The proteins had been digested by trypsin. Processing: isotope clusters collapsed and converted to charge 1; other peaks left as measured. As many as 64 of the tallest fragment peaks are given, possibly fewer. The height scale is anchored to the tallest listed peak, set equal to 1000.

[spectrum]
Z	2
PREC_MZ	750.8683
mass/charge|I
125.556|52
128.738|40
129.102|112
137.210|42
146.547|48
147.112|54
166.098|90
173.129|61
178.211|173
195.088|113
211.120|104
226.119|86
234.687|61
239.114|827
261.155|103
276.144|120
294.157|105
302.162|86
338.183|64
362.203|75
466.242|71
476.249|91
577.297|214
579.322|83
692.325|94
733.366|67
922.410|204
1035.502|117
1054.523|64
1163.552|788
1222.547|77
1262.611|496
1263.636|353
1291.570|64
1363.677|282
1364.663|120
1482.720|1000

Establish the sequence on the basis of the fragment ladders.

A neutral mass of 1499.722 Da follows from the precursor at m/z 750.8683 with charge 2+.

y ladder, read from the C-terminal end, beginning with water plus a proton (19.018):
y1 147.112: +128.094 = K
y2 261.155: +114.043 = N
y3 362.203: +101.048 = T
y4 476.249: +114.046 = N
y5 577.297: +101.048 = T
y6 692.325: +115.028 = D
y8 922.410: +230.085 = a gap, perhaps E + T
y9 1035.502: +113.092 = L/I
y? 1163.552: +128.050 = a gap, perhaps Q, or A + G
y? 1262.611: +99.059 = V
y? 1363.677: +101.066 = T
Going from the last y ion to the whole peptide (MH+): 137.05 = H

We read the b series from the N-terminus, starting from a proton (1.007):
b2 239.114: +238.107 = a gap, perhaps H + T
b3 338.183: +99.069 = V
b? 466.242: +128.059 = a gap, perhaps Q, or A + G
b? 579.322: +113.080 = L/I

Putting the steps together: HTV[gap 128.059]L[gap 230.085]DTNTNK. This is not a full sequence. Leu and Ile weigh the same, so both are written L.

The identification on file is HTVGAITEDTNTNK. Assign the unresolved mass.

GA weighs 128.059, for the gap of 128.059.
TE weighs 230.090, for the gap of 230.085.
Its calculated mass is 1499.722 Da, and the precursor gives 1499.722.

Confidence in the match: 0.99
Ion assignments: 129.10: y1-H2O | 147.11: y1 | 211.12: a2 | 239.11: b2 | 261.16: y2 | 338.18: b3 | 362.20: y3 | 466.24: b5 | 476.25: y4 | 577.30: y5 | 579.32: b6 | 692.33: y6 | 922.41: y8 | 1035.50: y9 | 1163.55: y11 | 1222.55: b12-H2O | 1262.61: y12 | 1363.68: y13